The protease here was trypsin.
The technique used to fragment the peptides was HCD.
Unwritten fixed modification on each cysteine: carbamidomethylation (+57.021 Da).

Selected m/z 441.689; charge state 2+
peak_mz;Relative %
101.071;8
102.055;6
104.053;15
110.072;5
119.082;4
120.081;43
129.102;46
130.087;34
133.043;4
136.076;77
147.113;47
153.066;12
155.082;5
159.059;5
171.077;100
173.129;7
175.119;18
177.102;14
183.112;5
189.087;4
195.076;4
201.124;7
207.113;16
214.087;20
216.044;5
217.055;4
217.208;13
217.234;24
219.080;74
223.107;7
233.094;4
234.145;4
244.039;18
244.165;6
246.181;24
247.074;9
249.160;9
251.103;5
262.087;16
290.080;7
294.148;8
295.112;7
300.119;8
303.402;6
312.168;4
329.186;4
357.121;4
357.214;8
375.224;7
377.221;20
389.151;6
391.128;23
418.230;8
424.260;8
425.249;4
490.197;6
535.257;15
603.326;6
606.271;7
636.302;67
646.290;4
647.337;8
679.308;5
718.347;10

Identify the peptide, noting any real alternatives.
DMTCEVK
Probability correct: 98%

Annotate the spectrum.
y1 = 147.113; y2 = 246.181; y3 = 375.224; y4 = 535.257; y5 = 636.302; b2 = 247.074; y1-H2O = 129.102; y1-NH3 = 130.087; y3-H2O = 357.214; a2 = 219.080; internal CEV = 389.151; internal TCE = 391.128; internal TCEV = 490.197; immonium E = 102.055; immonium M = 104.053; immonium C(cam) = 133.043

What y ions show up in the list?
y1, y2, y3, y4 and y5.

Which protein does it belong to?
Regenerating islet-derived protein 3-beta (Reg3b, P35230, Mus musculus), residues 160 to 166.

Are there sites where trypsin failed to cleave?
None were missed.

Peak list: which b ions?
b2.